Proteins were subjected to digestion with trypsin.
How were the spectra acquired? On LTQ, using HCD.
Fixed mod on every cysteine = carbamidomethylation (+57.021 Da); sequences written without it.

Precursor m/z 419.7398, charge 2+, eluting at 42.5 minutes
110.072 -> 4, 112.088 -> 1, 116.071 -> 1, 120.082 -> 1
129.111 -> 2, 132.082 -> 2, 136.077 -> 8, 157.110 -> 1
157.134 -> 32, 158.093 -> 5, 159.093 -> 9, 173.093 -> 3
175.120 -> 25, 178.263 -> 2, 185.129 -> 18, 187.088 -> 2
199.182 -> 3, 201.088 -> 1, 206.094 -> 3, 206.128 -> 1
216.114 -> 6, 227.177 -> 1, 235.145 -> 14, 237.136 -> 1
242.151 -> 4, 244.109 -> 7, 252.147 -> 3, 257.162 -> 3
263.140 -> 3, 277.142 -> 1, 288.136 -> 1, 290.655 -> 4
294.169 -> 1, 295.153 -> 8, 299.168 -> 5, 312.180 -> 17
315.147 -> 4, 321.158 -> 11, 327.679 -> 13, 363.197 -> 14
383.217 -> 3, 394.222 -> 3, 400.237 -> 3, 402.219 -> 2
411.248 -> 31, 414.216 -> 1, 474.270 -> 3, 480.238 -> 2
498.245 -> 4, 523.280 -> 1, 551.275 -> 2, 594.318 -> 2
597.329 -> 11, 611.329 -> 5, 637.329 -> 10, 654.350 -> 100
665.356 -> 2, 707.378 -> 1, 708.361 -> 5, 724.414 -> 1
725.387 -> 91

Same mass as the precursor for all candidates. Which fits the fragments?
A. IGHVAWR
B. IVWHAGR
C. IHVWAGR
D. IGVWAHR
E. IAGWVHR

Choice E (IAGWVHR).

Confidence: secure, 99%
Matched peaks: 110.072 imm. H, 112.088 imm. R-NH3, 157.110 y1-H2O, 157.134 a2, 158.093 y1-NH3, 159.093 imm. W, 175.120 y1, 185.129 b2, 216.114 int(GW-CO), 237.136 int(VH), 242.151 b3, 244.109 int(GW), 290.655 y4-NH3^2, 294.169 y2-H2O, 295.153 y2-NH3, 299.168 y4^2, 312.180 y2, 315.147 int(AGW), 327.679 y5^2, 363.197 y6^2, 394.222 y3-NH3, 411.248 y3, 414.216 int(AGWV), 480.238 int(GWVH), 597.329 y4, 637.329 y5-NH3, 654.350 y5, 708.361 y6-NH3, 725.387 y6